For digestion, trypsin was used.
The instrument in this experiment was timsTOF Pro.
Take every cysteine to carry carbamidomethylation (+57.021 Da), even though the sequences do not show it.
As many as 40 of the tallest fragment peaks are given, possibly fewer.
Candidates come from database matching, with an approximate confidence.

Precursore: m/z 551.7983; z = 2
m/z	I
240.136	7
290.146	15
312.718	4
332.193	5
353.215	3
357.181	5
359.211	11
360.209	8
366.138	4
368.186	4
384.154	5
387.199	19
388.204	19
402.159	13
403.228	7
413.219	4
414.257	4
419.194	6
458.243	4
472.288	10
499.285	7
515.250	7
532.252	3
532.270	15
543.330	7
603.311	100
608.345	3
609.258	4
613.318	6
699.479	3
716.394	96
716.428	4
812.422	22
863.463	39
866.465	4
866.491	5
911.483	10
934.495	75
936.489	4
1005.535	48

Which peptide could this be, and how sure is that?
1. PAAFIAIEDR: 0.99

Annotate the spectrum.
{"240.136": "b3", "290.146": "y2", "387.199": "b4", "402.159": "y3-NH3", "419.194": "y3", "515.250": "y4-NH3", "532.270": "y4", "603.311": "y5", "716.394": "y6", "863.463": "y7", "934.495": "y8", "1005.535": "y9"}

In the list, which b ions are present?
b3 and b4.

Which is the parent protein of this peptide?
Multimodular transpeptidase-transglycosylase PbpX (pbpX, A0A0H3C6C5), residues 94 to 103.

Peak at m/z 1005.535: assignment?
m/z 1005.535 is labelled y9, which refers to the last 9 residues (AAFIAIEDR), charge 1+.